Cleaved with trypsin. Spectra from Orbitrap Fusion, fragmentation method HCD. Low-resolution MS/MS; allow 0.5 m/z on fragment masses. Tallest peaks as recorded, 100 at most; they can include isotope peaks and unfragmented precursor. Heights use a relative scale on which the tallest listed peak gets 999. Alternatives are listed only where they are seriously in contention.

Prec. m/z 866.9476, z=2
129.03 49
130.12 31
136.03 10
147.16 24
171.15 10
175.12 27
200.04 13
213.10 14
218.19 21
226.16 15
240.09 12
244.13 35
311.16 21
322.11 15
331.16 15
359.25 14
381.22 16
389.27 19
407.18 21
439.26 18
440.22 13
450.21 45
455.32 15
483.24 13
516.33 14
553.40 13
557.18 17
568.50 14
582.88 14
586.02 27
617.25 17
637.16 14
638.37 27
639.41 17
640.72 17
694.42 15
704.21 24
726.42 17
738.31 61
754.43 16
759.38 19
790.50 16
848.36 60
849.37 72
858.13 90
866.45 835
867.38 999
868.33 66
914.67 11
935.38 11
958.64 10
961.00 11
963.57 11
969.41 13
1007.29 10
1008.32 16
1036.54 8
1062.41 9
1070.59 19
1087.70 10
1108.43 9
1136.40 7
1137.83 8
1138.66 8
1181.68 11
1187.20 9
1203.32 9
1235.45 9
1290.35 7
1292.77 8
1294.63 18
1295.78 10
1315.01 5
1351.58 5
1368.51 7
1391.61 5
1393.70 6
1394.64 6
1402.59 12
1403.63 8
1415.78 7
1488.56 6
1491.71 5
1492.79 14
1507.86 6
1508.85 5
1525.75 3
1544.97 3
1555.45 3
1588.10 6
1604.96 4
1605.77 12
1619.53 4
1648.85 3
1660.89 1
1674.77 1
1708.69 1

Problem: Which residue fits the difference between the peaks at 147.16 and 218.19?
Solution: It works out to 71.03, which fits alanine (A) (residue mass 71.04).

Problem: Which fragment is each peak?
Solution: {"147.16": "y1", "218.19": "y2", "331.16": "y3", "516.33": "y5", "1294.63": "y12", "1393.70": "y13", "1507.86": "y14", "754.43": "y14(2+)", "1604.96": "y15", "226.16": "b2", "439.26": "b4", "726.42": "b7", "1070.59": "b10", "1402.59": "b13", "129.03": "y1-18", "638.37": "b6-17", "858.13": "precursor-18(2+)", "1295.78": "y12 M+1", "1394.64": "y13 M+1", "1403.63": "b13 M+1", "1508.85": "y14 M+1"}

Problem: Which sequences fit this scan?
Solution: KPNVSEASEQFGQLAK (confidence 0.99)

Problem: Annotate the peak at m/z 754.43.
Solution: What appears at m/z 754.43 is y14(2+), namely the last 14 residues (NVSEASEQFGQLAK), charge 2+.

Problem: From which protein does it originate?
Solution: Coagulation factor VIII L homeolog (f8a1.L, A0JMS8), residues 25 to 40.

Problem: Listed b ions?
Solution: b2, b4, b7, b10 and b13.

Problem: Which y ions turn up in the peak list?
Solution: y1, y2, y3, y5, y12, y13, y14 and y15.